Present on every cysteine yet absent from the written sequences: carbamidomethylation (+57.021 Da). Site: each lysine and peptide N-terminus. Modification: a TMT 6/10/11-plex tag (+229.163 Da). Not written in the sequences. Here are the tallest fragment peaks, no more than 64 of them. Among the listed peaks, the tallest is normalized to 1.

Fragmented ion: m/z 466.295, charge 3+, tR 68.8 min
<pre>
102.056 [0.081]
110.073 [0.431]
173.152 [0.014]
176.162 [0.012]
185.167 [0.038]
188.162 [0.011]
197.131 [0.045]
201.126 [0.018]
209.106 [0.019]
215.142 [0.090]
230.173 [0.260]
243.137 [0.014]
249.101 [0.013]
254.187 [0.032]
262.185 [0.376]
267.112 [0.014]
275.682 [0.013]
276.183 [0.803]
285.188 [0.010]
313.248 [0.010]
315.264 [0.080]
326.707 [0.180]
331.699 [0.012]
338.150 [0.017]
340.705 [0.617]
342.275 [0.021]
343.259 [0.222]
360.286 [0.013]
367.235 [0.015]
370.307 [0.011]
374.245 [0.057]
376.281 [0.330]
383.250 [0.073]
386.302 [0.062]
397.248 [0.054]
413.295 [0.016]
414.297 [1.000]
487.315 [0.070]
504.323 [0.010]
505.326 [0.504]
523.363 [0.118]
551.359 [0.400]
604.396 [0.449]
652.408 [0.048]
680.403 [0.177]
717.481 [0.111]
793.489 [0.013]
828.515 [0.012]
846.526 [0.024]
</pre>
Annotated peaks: 376.281 y1 +K, 505.326 y2 +E, 604.396 y3 +V, 717.481 y4 +I, 846.526 y5 +E, 343.259 b1 +I, 414.297 b2 +A, 551.359 b3 +H, 276.183 b3++, 680.403 b4 +E, 340.705 b4++, 793.489 b5 +I, 397.248 b5++, 487.315 y2-H2O, 828.515 y5-H2O, 331.699 b4-H2O++, 315.264 a1, 386.302 a2, 523.363 a3, 652.408 a4, 209.106 internal-AH, 215.142 internal-EI-CO, 243.137 internal-EI, 249.101 internal-HE-H2O, 267.112 internal-HE, 338.150 internal-AHE, 102.056 imm(E), 110.073 imm(H), 230.173 cleaved tag
Candidate sequences:
  IAHEIVEK - 0.99
Monoisotopic mass: 1395.8491 Da; Intensity explained: 86%; Protein match: Bifunctional protein PyrR (pyrR, B8FT14); Species: Desulfitobacterium hafniense; Stretches of unproven order: none

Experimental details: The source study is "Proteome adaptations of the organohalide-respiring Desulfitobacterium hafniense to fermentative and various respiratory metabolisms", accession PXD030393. The sample was prepared from Desulfitobacterium hafniense DCB-2. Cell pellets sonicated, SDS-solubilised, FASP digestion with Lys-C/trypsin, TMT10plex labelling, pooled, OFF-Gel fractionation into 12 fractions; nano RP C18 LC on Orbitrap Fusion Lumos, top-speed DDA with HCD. The sample: strain: DCB-2; material: cells; extract: OFF-Gel peptide fraction; fraction: 05. The sample was digested using trypsin. Tandem mass spectra were obtained on Orbitrap Fusion Lumos by means of HCD fragmentation.